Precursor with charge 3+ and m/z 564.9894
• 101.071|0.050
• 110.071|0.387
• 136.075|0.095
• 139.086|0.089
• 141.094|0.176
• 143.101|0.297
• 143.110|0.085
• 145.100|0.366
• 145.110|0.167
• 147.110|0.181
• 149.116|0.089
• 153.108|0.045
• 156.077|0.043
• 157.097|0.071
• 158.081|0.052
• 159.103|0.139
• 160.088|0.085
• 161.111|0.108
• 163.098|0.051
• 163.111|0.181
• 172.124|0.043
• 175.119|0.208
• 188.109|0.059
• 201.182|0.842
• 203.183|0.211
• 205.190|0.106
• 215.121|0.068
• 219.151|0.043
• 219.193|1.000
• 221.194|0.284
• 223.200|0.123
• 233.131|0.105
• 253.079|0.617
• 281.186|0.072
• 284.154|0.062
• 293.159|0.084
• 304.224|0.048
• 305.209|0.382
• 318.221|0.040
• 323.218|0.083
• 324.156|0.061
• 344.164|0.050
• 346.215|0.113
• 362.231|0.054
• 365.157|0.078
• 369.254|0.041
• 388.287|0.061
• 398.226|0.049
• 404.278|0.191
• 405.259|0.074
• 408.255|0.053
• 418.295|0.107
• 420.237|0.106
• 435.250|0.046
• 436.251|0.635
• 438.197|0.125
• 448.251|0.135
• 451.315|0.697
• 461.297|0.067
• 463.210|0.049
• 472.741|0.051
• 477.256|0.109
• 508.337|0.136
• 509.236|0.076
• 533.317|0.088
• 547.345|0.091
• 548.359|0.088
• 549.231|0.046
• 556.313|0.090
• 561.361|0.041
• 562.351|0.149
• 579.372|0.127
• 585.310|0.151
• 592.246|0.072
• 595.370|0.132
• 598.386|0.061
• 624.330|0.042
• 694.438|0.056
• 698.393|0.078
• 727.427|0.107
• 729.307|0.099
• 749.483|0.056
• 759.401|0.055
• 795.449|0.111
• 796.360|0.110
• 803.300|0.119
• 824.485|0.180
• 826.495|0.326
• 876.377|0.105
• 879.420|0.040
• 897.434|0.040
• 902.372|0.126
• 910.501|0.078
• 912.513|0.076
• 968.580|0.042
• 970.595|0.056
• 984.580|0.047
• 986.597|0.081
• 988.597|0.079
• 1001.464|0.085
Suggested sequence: [iTRAQ8plex]-MPPENAGLQK[iTRAQ8plex] (90%)
Mods: an iTRAQ 8-plex tag on the N-terminus and an iTRAQ 8-plex tag on K10
Molecular formula: C60[13C]14H125N19[15N]2O21S
Theoretical neutral mass: 1691.9490 Da
Mass error: -1.6 ppm
Intensity explained: 16%
Backbone bonds with an ion: 5 of 9
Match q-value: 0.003
Protein: PAT complex subunit CCDC47 (C7M84_005331, A0A3R7M9Z8)
Protein positions: 120-129
Order taken from the database: P2-E4, N5-A6, G7-L8
Fragment matches: y(1) 451.315 | b(1) 436.251 | cleaved tag 305.209 | y(2)-NH3 562.351 | y(2) 579.372 | y(4) 749.483 | b(4) 759.401 | a(1) 408.255 | Q immonium 101.071 | y(2)-H2O 561.361

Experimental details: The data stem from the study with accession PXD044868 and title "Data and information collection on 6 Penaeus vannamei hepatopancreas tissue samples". Organism: Penaeus vannamei. The sample: material: hepatopancreas; treatment: white spot syndrome virus infection; time: 12 h post infection. Digestion was done with trypsin. MS instrument: Q Exactive HF.